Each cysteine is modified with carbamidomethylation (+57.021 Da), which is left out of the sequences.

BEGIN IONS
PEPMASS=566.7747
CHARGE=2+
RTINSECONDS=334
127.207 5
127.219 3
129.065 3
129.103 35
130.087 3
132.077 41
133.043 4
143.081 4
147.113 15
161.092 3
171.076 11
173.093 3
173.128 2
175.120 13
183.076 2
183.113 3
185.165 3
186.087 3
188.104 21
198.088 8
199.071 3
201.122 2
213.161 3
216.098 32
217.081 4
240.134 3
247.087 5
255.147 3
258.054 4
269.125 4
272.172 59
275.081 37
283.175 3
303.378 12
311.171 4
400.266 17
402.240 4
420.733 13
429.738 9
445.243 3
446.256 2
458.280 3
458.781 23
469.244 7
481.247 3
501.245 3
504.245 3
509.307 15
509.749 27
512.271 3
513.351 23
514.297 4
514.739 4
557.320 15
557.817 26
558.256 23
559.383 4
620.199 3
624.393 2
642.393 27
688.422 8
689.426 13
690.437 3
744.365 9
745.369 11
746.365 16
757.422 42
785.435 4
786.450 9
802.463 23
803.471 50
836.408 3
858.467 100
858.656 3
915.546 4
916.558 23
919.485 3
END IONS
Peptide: NCTDELKPR
Match confidence: very high, 99%
Precursor error: +0.5 ppm; Share of listed intensity explained: 43%; Bond coverage: 8 of 8; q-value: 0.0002; Protein: mRNA export factor (RAE1, A0A2B4RRJ8); Position in protein: 365-373; Measured neutral mass: 1131.535 Da
Peak annotations: 175.120 (y1 +R); 272.172 (y2 +P); 400.266 (y3 +K); 513.351 (y4 +L); 642.393 (y5 +E); 757.422 (y6 +D); 858.467 (y7 +T); 429.738 (y7²⁺); 509.749 (y8²⁺ +C); 275.081 (b2 +NC); 620.199 (b5 +TDE); 255.147 (y2-NH3); 420.733 (y7-H2O²⁺); 258.054 (b2-NH3); 247.087 (a2); 558.256 (parent-NH3²⁺); 199.071 (TD-H2O internal); 217.081 (TD internal); 133.043 (immonium C(cam))

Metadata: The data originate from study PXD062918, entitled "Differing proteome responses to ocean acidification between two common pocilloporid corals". Source species: Stylophora pistillata. Conditions of this sample: material: whole body tissue; treatment: seawater pCO2 ~480 ppm (control); time: 62 days; medium: seawater at 28 C; method: Q Exactive HF, label-free. For digestion, trypsin was used. Spectra were acquired by HCD fragmentation.